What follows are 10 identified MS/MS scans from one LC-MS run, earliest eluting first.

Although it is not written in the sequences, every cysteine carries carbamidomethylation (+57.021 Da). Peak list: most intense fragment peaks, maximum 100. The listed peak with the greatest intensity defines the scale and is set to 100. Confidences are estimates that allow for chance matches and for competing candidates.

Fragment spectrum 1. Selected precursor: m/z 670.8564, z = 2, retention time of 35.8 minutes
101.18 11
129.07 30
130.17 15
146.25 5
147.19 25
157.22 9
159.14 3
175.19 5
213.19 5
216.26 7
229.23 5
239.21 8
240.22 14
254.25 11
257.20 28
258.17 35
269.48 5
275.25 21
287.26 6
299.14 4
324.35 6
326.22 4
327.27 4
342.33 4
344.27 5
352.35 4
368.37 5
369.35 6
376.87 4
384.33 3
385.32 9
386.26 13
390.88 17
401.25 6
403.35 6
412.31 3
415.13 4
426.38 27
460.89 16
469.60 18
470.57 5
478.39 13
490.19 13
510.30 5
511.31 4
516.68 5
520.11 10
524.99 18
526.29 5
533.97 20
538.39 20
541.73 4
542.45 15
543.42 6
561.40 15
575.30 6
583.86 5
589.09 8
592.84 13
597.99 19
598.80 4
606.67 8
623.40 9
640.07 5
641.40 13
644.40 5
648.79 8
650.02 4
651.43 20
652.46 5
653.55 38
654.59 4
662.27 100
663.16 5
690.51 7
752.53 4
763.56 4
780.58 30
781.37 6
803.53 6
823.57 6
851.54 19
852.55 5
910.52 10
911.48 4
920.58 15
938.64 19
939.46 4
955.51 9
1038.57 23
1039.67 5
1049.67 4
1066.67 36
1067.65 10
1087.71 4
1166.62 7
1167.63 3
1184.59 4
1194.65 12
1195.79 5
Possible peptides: {"RPFHIEASQQK": "99%"}
Formula: C59H93N19O17
Monoisotopic mass: 1339.6997 Da
Error: -1.1 ppm
Fragment ions:
129.07: a1+ or y1-H2O+
147.19: y1+
254.25: b2+
257.20: y2-H2O+
258.17: y2-NH3+
275.25: y2+
384.33: b3-NH3+
385.32: y3-H2O+
386.26: y3-NH3+
390.88: b6++
401.25: b3+
403.35: y3+
426.38: b7++
510.30: a4+
533.97: b9++
538.39: b4+
561.40: y5+
592.84: y10++
597.99: b10++
651.43: b5+
652.46: b5+ iso1
662.27: precursor-H2O++
690.51: y6+
752.53: a6+
763.56: b6-NH3+
780.58: b6+
803.53: y7+
823.57: a7+
851.54: b7+
852.55: b7+ iso1
920.58: b8-H2O+
938.64: b8+
939.46: b8+ iso1
1049.67: b9-NH3+
1066.67: b9+
1067.65: b9+ iso1
1087.71: y9+
1194.65: b10+
1195.79: b10+ iso1

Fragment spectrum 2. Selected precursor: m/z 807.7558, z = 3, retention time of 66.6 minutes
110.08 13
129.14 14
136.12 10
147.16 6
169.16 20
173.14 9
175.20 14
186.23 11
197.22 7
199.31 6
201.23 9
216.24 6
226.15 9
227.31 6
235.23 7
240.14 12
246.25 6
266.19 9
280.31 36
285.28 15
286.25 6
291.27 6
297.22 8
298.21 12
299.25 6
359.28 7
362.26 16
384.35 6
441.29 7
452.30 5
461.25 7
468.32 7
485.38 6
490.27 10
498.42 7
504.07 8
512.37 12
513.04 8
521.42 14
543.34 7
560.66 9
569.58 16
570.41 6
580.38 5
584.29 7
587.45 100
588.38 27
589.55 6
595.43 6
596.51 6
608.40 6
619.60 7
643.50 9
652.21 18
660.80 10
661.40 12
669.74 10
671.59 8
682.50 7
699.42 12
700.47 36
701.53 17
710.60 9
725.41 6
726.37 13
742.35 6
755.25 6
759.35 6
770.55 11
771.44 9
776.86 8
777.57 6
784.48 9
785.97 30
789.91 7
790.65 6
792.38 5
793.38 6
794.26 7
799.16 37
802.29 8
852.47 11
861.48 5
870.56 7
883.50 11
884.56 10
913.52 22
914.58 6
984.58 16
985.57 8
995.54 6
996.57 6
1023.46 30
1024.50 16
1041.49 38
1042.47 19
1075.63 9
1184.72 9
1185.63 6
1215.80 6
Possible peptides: {"[Acetyl]-SQTVHFQGNPVTVANVIPQAGSK": "99%"}
Formula: C106H169N31O34
Monoisotopic mass: 2420.2448 Da
Error: +0.3 ppm
Fragment ions:
110.08: imm. H
129.14: y1-H2O+
147.16: y1+
216.24: y2-H2O+
240.14: b2-H2O+
291.27: y3+
298.21: b5++
359.28: b3+
362.26: y4+
441.29: b4-NH3+
490.27: y5+
521.42: b9++
587.45: y6+
588.38: y6+ iso1
595.43: b5+
660.80: b12-H2O++
669.74: b12++
700.47: y7+
701.53: y7+ iso1
710.60: b13-H2O++
725.41: b6-NH3+
742.35: b6+
852.47: b7-H2O+ or b16-H2O++
861.48: b16++
870.56: b7+
913.52: y9+
914.58: y9+ iso1
984.58: y10+
985.57: y10+ iso1
1023.46: b9-H2O+
1041.49: b9+
1042.47: b9+ iso1
1184.72: y12+
1185.63: y12+ iso1

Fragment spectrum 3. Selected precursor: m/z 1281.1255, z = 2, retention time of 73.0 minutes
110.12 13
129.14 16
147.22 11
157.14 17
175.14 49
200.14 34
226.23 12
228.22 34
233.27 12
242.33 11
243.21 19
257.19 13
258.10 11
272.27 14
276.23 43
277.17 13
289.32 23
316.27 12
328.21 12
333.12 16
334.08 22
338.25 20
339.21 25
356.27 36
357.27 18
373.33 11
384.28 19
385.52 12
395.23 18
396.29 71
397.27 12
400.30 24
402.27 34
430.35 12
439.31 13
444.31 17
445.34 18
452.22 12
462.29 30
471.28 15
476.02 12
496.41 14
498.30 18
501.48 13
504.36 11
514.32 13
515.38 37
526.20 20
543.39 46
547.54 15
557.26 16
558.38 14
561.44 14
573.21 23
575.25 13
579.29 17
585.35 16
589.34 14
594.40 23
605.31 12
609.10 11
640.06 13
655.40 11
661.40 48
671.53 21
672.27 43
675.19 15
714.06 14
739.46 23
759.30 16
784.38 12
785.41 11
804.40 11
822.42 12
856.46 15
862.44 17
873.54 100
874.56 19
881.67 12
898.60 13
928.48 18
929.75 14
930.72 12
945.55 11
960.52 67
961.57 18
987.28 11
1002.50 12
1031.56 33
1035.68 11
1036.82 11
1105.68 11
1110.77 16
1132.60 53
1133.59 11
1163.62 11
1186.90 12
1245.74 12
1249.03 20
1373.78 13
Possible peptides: {"QVQGFEINGNTGALTASPDCVINR": "99%"}
Formula: C107H173N33O38S
Monoisotopic mass: 2560.2340 Da
Error: +1.0 ppm
Fragment ions:
157.14: y1-H2O+
175.14: y1+
200.14: a2+
228.22: b2+
289.32: y2+
328.21: a3+
338.25: b3-H2O+
339.21: b3-NH3+
356.27: b3+
384.28: y3-H2O+
395.23: b4-H2O+
396.29: b4-NH3+
397.27: b4-NH3+ iso1
402.27: y3+
501.48: y4+
543.39: b5-NH3+
661.40: y5+
672.27: b6-NH3+
784.38: b7-H2O+
856.46: y7-NH3+
873.54: y7+
874.56: y7+ iso1
945.55: a9+
960.52: y8+
961.57: y8+ iso1
1031.56: y9+
1132.60: y10+
1133.59: y10+ iso1
1245.74: y11+ or b12+
1373.78: y13+

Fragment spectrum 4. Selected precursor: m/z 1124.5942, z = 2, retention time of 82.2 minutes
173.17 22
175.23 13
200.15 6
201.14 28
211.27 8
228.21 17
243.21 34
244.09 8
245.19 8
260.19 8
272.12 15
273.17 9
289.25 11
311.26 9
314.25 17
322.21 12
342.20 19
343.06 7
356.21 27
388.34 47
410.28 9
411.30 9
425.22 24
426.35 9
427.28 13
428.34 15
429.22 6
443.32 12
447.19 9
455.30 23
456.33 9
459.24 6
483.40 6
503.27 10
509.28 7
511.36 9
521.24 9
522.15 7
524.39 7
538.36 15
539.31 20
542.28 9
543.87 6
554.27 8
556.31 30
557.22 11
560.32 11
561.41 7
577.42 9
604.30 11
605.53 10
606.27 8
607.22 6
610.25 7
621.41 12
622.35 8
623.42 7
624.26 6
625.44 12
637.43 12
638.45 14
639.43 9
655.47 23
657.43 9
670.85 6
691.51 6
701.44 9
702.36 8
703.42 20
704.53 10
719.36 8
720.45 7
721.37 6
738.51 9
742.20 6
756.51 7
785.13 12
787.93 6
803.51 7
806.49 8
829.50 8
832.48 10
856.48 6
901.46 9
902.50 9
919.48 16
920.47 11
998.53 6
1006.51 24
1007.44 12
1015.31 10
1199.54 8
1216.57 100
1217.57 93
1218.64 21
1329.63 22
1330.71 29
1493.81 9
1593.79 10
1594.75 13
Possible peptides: {"TVINQVTYLPISSEVTDVNR": "99%"}
Formula: C98H162N26O34
Monoisotopic mass: 2247.1747 Da
Error: -0.4 ppm
Fragment ions:
173.17: a2+
175.23: y1+
201.14: b2+
272.12: y2-NH3+
289.25: y2+
314.25: b3+
388.34: y3+
410.28: b4-H2O+
428.34: b4+
503.27: y4+
538.36: b5-H2O+
539.31: b5-NH3+
556.31: b5+
557.22: b5+ iso1
560.32: y10++
604.30: y5+
637.43: b6-H2O+
638.45: b6-NH3+
655.47: b6+
703.42: y6+
704.53: y6+ iso1
738.51: b7-H2O+
756.51: b7+
832.48: y7+
901.46: b8-H2O+ or y8-H2O+
902.50: b8-NH3+
919.48: y8+ or b8+
1006.51: y9+
1007.44: y9+ iso1
1199.54: y11-NH3+
1216.57: y11+
1217.57: y11+ iso1
1329.63: y12+ or b12+
1593.79: y14+

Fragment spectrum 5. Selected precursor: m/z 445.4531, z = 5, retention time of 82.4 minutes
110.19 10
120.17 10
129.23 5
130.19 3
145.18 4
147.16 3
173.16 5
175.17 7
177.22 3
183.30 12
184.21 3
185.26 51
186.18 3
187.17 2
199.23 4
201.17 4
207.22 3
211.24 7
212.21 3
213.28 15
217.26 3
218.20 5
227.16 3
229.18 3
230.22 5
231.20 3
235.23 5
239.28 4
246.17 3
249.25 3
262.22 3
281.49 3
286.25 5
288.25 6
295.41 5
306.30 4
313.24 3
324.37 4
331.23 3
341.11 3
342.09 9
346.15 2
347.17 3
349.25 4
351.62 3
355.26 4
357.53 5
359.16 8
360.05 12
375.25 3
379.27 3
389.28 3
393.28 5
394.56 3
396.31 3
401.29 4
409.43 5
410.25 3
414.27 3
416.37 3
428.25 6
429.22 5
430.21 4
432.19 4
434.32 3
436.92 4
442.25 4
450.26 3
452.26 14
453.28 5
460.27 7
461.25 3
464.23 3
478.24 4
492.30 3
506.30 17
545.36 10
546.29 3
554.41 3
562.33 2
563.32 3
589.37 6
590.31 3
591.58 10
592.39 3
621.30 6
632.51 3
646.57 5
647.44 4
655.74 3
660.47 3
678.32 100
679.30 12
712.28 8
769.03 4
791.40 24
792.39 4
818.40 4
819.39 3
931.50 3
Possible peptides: {"TAGFTLPLLQHLITHQPHAK": "99%"}
Formula: C103H163N29O26
Monoisotopic mass: 2222.2324 Da
Error: -1.5 ppm
Fragment ions:
110.19: imm. H
120.17: imm. F
147.16: y1+
173.16: b2+
218.20: y2+
230.22: b3+
355.26: y3+
359.16: b4-H2O+ or y6++
452.26: y4+
453.28: y4+ iso1
478.24: b5+
545.36: y14+++
591.58: y10++ or b16+++
818.40: y7+
931.50: y8+

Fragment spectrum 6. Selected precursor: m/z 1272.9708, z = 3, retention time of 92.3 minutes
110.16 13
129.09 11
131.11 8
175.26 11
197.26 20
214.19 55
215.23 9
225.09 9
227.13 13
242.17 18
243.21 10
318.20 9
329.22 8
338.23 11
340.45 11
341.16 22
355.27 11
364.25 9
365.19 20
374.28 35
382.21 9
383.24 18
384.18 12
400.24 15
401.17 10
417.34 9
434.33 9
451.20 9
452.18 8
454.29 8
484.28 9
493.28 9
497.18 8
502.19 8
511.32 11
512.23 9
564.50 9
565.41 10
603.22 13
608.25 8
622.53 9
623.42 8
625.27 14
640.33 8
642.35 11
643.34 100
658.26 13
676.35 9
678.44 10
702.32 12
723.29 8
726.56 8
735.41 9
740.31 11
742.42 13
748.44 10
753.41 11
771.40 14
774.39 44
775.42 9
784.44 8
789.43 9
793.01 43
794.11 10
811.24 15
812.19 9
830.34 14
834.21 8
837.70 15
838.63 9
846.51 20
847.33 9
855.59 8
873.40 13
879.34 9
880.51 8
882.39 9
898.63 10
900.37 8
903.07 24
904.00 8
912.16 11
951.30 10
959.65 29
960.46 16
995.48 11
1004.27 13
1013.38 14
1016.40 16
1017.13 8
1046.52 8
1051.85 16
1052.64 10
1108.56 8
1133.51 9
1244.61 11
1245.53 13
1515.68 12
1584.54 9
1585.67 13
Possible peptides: {"QIGTQNDASTELNLSHILIALPENPTSEQVNDAQR": "90%"}
Formula: C160H262N48O60
Monoisotopic mass: 3815.8926 Da
Error: -0.5 ppm
Fragment ions:
110.16: imm. H
175.26: y1+
214.19: a2+
225.09: b2-NH3+
242.17: b2+
374.28: y3+
382.21: b4-H2O+
383.24: b4-NH3+
400.24: b4+
511.32: b5-NH3+
603.22: y5+
625.27: b6-NH3+
642.35: b6+
702.32: y6+
740.31: b7-NH3+
793.01: y14++
830.34: y7+
855.59: b16++
903.07: b17-H2O++
912.16: b17++
959.65: y8+ or b18-H2O++
1016.40: b10+
1046.52: y9+
1244.61: y11+
1584.54: y14+

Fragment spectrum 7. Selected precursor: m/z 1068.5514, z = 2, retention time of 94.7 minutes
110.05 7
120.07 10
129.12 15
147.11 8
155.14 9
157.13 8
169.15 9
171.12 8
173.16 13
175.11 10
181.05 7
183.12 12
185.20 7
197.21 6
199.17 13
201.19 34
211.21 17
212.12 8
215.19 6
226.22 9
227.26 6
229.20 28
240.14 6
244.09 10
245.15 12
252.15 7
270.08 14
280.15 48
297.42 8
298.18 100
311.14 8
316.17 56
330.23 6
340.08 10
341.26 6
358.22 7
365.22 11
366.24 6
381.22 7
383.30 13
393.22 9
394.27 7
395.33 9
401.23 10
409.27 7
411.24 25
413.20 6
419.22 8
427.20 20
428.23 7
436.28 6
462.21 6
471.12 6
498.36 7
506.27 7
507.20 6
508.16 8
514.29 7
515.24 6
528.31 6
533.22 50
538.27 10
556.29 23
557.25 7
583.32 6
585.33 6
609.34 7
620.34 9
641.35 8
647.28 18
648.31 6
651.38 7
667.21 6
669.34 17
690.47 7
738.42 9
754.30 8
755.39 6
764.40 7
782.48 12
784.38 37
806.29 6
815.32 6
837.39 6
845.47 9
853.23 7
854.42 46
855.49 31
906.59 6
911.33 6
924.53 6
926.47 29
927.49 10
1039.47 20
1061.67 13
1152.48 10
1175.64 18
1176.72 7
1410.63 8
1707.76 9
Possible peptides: {"ENLASNLLALELHLDAEDR": "90%"}
Formula: C91H150N26O33
Monoisotopic mass: 2135.0859 Da
Error: +1.1 ppm
Fragment ions:
110.05: imm. H
157.13: y1-H2O+
175.11: y1+
226.22: b2-H2O+
244.09: b2+
340.08: b3-NH3+
401.23: y3-H2O+
411.24: b4-NH3+
419.22: y3+
498.36: b5-NH3+
641.35: y11++
754.30: y13++
926.47: b9+
927.49: b9+ iso1
1039.47: b10+

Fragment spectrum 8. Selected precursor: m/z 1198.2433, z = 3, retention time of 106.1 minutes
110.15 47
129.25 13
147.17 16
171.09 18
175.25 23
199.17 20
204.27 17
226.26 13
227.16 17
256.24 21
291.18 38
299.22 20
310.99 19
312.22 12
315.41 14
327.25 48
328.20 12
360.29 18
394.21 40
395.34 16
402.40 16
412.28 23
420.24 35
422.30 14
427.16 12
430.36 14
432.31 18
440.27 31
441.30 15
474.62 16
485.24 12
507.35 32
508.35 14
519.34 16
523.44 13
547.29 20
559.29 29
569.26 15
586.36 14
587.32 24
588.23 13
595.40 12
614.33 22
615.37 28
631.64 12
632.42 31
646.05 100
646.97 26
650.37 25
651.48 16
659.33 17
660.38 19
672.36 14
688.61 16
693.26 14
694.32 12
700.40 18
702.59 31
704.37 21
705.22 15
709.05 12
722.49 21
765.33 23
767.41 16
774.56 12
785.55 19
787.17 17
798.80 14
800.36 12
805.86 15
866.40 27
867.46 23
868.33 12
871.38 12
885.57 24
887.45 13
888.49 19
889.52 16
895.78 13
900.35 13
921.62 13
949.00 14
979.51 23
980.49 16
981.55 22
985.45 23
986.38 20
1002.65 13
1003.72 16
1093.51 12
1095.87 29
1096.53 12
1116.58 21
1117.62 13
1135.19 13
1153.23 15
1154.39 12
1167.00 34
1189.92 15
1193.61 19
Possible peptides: {"TPGAIM[Oxidation]LGGGNPAHIPAM[Oxidation]QDYFQTLLTDMVESGK": "99%"}
Formula: C156H246N40O51S3
Monoisotopic mass: 3591.7048 Da
Error: +0.9 ppm
Fragment ions:
110.15: imm. H
147.17: y1+
171.09: a2+
199.17: b2+
204.27: y2+
256.24: b3+
291.18: y3+
299.22: a4+
327.25: b4+
412.28: a5+
420.24: y4+
422.30: b5-H2O+
440.27: b5+
519.34: y5+
559.29: a6+
569.26: b6-H2O+
587.32: b6+
646.05: b14++
650.37: y6+
672.36: a7+
700.40: b7+
702.59: b15++
765.33: y7+
866.40: y8+
871.38: b10+
979.51: y9+
980.49: y9+ iso1
981.55: b20++
985.45: b11+
1193.61: y11+

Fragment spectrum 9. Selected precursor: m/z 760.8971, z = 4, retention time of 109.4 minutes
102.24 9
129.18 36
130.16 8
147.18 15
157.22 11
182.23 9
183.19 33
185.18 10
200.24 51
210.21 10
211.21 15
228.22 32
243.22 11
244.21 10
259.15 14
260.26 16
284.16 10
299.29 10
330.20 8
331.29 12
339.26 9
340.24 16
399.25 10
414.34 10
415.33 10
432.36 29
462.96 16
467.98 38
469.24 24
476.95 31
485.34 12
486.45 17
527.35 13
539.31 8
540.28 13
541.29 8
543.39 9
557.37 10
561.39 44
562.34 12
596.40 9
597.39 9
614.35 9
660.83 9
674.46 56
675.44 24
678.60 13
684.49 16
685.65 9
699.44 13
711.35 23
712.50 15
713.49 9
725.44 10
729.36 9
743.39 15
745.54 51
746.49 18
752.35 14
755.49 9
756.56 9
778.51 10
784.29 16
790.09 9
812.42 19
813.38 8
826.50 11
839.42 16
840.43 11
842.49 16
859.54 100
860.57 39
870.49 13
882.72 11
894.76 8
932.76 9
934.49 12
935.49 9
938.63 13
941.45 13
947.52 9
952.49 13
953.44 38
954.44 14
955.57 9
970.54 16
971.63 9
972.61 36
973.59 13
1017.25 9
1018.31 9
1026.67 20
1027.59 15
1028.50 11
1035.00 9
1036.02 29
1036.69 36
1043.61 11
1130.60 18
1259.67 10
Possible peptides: {"QVEEAGDKLPADDKTAIESALNALETALK": "99%"}
Formula: C130H218N34O49
Monoisotopic mass: 3039.5612 Da
Error: -0.6 ppm
Fragment ions:
129.18: y1-H2O+
147.18: y1+
200.24: a2+
210.21: b2-H2O+
211.21: b2-NH3+
228.22: b2+
243.22: y2-NH3+
260.26: y2+
331.29: y3+
339.26: b3-H2O+
340.24: b3-NH3+
414.34: y4-H2O+
415.33: y4-NH3+
432.36: y4+
469.24: b4-NH3+
539.31: b5-H2O+
540.28: b5-NH3+
543.39: y5-H2O+
561.39: y5+
562.34: y5+ iso1
614.35: b6+
674.46: y6+
675.44: y6+ iso1
711.35: b7-H2O+
729.36: b7+
745.54: y7+
746.49: y7+ iso1
756.56: precursor-H2O++++
839.42: b8-H2O+
842.49: y8-NH3+
859.54: y8+
860.57: y8+ iso1
894.76: y17++
952.49: b9-H2O+ or y18++
970.54: b9+
971.63: b9+ iso1
972.61: y9+
973.59: y9+ iso1
1035.00: b20++
1036.02: y20++
1043.61: y10+
1130.60: y11+
1259.67: y12+

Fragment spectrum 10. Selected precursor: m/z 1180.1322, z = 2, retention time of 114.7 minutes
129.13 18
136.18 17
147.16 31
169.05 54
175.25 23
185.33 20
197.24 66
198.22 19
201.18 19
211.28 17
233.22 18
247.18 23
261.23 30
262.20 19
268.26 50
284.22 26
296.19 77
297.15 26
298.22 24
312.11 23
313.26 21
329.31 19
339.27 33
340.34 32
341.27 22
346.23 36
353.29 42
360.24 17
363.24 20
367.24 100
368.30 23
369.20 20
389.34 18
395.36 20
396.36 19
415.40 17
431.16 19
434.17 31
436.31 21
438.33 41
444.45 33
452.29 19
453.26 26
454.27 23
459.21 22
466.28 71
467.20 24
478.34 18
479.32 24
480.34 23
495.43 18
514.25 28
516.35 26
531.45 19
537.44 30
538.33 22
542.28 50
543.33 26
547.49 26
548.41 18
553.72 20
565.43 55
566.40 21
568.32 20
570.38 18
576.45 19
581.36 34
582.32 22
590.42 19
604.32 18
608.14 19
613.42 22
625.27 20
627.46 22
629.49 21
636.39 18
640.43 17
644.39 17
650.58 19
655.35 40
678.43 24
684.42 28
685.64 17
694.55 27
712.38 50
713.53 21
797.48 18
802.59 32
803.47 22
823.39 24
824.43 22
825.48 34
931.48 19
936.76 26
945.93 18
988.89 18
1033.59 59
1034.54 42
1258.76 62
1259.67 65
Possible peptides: {"GLPVVVM[Oxidation]IFEPQPLELFATDK": "99%"}
Formula: C111H175N23O31S
Monoisotopic mass: 2358.2545 Da
Error: -2.0 ppm
Fragment ions:
129.13: y1-H2O+
147.16: y1+
262.20: y2+
268.26: b3+
339.27: a4+
363.24: y3+
367.24: b4+
368.30: b4+ iso1
434.17: y4+
438.33: a5+
466.28: b5+
467.20: b5+ iso1
537.44: a6+
547.49: b6-H2O+
565.43: b6+
566.40: b6+ iso1
581.36: y5+
684.42: a7+
712.38: b7+
713.53: b7+ iso1
797.48: a8+
823.39: y7+
825.48: b8+
1033.59: y9+
1034.54: y9+ iso1
1258.76: y11+

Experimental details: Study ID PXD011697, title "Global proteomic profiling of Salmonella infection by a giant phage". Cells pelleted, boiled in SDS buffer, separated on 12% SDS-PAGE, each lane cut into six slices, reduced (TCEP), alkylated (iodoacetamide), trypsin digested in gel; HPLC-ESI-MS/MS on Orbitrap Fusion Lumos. Sample details: organism: Salmonella enterica serovar Typhimurium; material: cells; medium: M9CA medium with glucose. Protease for the digest: trypsin. Analysis was carried out on Orbitrap Fusion Lumos. Fragment masses are of low resolution, good to about 0.5 m/z.